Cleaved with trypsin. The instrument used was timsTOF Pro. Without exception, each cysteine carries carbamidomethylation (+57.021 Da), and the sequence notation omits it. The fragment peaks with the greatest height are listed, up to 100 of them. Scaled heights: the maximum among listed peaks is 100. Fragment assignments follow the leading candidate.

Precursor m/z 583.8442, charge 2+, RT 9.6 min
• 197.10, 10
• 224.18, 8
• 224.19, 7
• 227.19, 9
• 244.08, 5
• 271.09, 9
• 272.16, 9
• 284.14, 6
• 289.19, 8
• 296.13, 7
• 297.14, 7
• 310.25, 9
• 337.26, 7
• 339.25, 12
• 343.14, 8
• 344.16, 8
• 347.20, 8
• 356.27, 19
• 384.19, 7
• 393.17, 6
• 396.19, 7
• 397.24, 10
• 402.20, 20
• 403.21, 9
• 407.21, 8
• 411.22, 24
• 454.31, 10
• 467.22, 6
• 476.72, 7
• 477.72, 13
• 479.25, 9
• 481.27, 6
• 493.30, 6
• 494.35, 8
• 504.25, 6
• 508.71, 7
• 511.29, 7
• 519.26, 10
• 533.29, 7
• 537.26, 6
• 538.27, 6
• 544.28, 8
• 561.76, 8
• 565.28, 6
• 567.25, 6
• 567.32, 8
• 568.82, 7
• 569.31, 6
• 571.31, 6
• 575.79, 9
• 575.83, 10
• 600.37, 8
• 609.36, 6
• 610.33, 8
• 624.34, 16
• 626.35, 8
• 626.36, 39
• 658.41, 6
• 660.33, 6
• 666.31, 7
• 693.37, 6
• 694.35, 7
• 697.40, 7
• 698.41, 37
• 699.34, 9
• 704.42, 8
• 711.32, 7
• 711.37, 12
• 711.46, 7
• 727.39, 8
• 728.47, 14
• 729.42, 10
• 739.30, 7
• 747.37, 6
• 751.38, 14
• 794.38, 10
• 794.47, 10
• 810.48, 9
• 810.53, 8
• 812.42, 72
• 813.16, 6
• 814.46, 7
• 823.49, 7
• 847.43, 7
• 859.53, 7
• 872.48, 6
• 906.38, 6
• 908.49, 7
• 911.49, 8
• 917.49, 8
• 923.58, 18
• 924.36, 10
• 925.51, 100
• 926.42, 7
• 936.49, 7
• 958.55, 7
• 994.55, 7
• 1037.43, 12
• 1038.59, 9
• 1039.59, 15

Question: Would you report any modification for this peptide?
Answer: Nope.

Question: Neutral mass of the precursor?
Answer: A neutral mass of 1165.674 Da follows from (m/z − 1.00728) × 2.

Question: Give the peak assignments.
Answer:
* 411.22 = y(3) +TYK
* 624.34 = y(6) +GGV
* 711.37 = y(7) +S
* 812.42 = y(8) +T
* 925.51 = y(9) +I
* 1038.59 = y(10) +I
* 600.37 = b(6)
* 693.37 = y(7)-H2O
* 511.29 = y(10)-NH3 2+
* 224.18 = b(2)-H2O
* 337.26 = b(3)-H2O

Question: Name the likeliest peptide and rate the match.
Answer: KIITSGGVTYK - very strong